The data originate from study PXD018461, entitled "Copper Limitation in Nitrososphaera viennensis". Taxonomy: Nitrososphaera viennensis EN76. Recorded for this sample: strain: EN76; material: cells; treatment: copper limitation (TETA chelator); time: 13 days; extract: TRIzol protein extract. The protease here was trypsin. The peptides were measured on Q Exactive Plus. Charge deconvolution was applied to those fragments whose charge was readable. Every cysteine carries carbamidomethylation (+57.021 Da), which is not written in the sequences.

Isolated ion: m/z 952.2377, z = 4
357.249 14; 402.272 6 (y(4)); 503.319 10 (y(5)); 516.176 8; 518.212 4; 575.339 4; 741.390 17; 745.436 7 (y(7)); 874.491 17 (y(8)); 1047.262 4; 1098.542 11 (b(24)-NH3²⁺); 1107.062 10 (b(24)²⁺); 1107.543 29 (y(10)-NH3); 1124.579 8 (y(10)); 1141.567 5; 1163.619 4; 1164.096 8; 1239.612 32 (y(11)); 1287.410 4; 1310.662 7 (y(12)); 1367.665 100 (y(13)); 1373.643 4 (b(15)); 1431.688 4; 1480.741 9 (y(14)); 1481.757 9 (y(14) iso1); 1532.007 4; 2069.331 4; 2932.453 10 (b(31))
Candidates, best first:
  QAASHTGSLGGSYGVVKGALDQAGIIGADSYEELTAALK - highly likely
Mods: none
Molecular formula: C165H265N45O58
Share of listed intensity explained: 76%
Cleavages seen: 11 of 38
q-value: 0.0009
Organism: Nitrososphaera viennensis
Order not fixed by the main ion series: Q1-V15, V16-G24, S30-Y31, E33-L34, A36-K39